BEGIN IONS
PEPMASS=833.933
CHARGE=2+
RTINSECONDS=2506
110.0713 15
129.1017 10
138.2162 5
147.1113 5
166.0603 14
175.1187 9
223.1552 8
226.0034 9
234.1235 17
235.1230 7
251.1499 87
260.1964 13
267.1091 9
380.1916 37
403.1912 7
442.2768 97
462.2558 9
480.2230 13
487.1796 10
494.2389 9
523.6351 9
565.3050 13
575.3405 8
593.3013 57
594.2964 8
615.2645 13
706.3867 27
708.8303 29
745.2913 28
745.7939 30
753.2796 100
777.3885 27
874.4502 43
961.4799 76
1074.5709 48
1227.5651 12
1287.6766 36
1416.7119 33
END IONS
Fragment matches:
* 147.1113 = y1
* 260.1964 = y2
* 462.2558 = y4
* 575.3405 = y5
* 777.3885 = y7
* 874.4502 = y8
* 961.4799 = y9
* 1074.5709 = y10
* 1287.6766 = y12
* 1416.7119 = y13
* 251.1499 = b2
* 380.1916 = b3
* 494.2389 = b4
* 593.3013 = b5
* 706.3867 = b6
* 129.1017 = y1-H2O
* 223.1552 = a2
* 565.3050 = a5
* 267.1091 = int. HE
* 480.2230 = int. HENV
* 615.2645 = int. PSDLSD
* 110.0713 = imm. H
Proposed sequence: IHENVISPSDLSDIK 0.99
PTMs: none; Elemental formula: C72H119N19O26; Share of listed intensity explained: 60%; Organism: Homo sapiens; Neutral mass: 1665.851 Da

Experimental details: The biological material was derived from Homo sapiens. The technique used to fragment the peptides was HCD.